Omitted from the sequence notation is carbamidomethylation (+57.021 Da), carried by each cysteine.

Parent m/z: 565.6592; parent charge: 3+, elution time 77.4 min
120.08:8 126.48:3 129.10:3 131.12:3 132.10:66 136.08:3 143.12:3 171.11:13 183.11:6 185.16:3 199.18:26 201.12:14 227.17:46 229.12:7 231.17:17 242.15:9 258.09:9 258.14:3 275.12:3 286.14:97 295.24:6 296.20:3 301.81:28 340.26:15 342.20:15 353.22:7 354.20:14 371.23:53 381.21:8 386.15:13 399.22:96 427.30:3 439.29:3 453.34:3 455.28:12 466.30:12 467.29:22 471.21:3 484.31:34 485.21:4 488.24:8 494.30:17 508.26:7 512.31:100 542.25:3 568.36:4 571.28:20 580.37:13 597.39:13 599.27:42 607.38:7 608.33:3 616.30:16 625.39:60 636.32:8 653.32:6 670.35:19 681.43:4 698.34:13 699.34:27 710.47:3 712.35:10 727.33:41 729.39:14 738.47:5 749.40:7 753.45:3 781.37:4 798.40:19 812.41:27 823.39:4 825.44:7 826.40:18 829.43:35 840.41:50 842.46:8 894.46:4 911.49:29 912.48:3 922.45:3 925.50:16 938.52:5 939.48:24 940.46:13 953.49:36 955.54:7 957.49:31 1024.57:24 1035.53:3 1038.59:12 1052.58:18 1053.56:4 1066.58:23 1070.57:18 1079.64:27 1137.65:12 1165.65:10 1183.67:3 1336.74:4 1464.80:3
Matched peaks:
- y1 +I, 132.10
- y2 +V, 231.17
- y7, 829.43
- y8 +Q, 957.49
- y9 +L, 1070.57
- b2 +LG, 171.11
- b3 +D, 286.14
- b4 +I, 399.22
- b5 +L, 512.31
- b6 +I, 625.39
- b7 +L, 738.47
- b12, 1336.74
- b13 +Q, 1464.80
- y3-NH3, 342.20
- y7-NH3, 812.41
- y8-NH3, 940.46
- b4-H2O, 381.21
- b5-H2O, 494.30
- b6-H2O, 607.38
- a2, 143.12
- a3, 258.14
- a4, 371.23
- a5, 484.31
- a6, 597.39
- internal IL-CO, 199.18
- internal DI-CO, 201.12
- internal IL, 227.17
- internal DI, 229.12
- internal LQ, 242.15
- internal PC, 258.09
- internal ILI, 340.26
- internal PCQ, 386.15
- internal ILIL, 453.34
- internal GRPC, 471.21
- internal PCQV, 485.21
- internal RPCQ, 542.25
ID: LGDILILQGRPCQVI, confident
PTMs: only the fixed ones
Theoretical neutral mass: 1693.9549 Da
Matched intensity: 53%
Bonds covered: 10 of 14
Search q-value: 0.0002
Protein match: Translation elongation factor IF5A C-terminal domain-containing protein (SMACR_01601, A0A8S8ZZ67)
Taxon: Sordaria macrospora
Residues the ladder does not order: L1-G2, G9-C12

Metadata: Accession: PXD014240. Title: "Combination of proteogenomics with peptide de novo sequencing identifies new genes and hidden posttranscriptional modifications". Biological source: Sordaria macrospora. Sample details: strain: R19027 (wild type); genotype: wild type; genome: PRJNA391581; material: mycelium; time: 7 days; medium: BMM liquid medium; method: trypsin digestion, pH 8. Proteins were digested with trypsin.